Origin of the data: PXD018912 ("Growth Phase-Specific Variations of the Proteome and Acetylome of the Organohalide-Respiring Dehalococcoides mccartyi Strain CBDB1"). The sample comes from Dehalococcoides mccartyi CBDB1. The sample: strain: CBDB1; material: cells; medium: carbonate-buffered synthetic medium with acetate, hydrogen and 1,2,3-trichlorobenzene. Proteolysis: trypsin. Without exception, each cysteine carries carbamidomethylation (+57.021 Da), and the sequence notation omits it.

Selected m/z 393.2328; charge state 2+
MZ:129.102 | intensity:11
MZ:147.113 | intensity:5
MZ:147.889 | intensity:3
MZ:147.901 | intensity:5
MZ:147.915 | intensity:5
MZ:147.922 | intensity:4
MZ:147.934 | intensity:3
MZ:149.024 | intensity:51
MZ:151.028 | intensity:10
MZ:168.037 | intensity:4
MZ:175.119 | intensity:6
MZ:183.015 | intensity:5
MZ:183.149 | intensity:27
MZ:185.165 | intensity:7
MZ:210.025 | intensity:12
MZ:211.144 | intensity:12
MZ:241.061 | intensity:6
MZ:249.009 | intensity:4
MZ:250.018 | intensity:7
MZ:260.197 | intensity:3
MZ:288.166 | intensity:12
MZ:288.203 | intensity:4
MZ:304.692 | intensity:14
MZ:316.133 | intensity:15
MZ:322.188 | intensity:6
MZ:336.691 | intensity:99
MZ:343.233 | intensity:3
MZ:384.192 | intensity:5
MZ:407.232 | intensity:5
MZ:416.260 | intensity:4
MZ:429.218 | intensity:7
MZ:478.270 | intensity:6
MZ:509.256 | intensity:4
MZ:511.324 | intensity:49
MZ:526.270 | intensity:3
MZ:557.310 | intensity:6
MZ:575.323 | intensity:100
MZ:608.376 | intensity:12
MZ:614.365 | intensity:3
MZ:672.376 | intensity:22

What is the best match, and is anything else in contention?
IPPAM(ox)LK 0.99

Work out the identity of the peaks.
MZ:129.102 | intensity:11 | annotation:y1-H2O
MZ:147.113 | intensity:5 | annotation:y1
MZ:147.889 | intensity:3 | annotation:unknown
MZ:147.901 | intensity:5 | annotation:unknown
MZ:147.915 | intensity:5 | annotation:unknown
MZ:147.922 | intensity:4 | annotation:unknown
MZ:147.934 | intensity:3 | annotation:unknown
MZ:149.024 | intensity:51 | annotation:unknown
MZ:151.028 | intensity:10 | annotation:unknown
MZ:168.037 | intensity:4 | annotation:unknown
MZ:175.119 | intensity:6 | annotation:unknown
MZ:183.015 | intensity:5 | annotation:unknown
MZ:183.149 | intensity:27 | annotation:a2
MZ:185.165 | intensity:7 | annotation:unknown
MZ:210.025 | intensity:12 | annotation:unknown
MZ:211.144 | intensity:12 | annotation:b2
MZ:241.061 | intensity:6 | annotation:unknown
MZ:249.009 | intensity:4 | annotation:unknown
MZ:250.018 | intensity:7 | annotation:unknown
MZ:260.197 | intensity:3 | annotation:y2
MZ:288.166 | intensity:12 | annotation:y5++
MZ:288.203 | intensity:4 | annotation:unknown
MZ:304.692 | intensity:14 | annotation:y6-CH4SO++
MZ:316.133 | intensity:15 | annotation:int PAM(ox)
MZ:322.188 | intensity:6 | annotation:unknown
MZ:336.691 | intensity:99 | annotation:y6++
MZ:343.233 | intensity:3 | annotation:y3-CH4SO
MZ:384.192 | intensity:5 | annotation:unknown
MZ:407.232 | intensity:5 | annotation:y3
MZ:416.260 | intensity:4 | annotation:unknown
MZ:429.218 | intensity:7 | annotation:int PAM(ox)L
MZ:478.270 | intensity:6 | annotation:y4
MZ:509.256 | intensity:4 | annotation:unknown
MZ:511.324 | intensity:49 | annotation:y5-CH4SO
MZ:526.270 | intensity:3 | annotation:b5
MZ:557.310 | intensity:6 | annotation:unknown
MZ:575.323 | intensity:100 | annotation:y5
MZ:608.376 | intensity:12 | annotation:y6-CH4SO
MZ:614.365 | intensity:3 | annotation:unknown
MZ:672.376 | intensity:22 | annotation:y6

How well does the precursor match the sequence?
Using the theoretical m/z of 393.2331, one obtains an error of -0.8 ppm.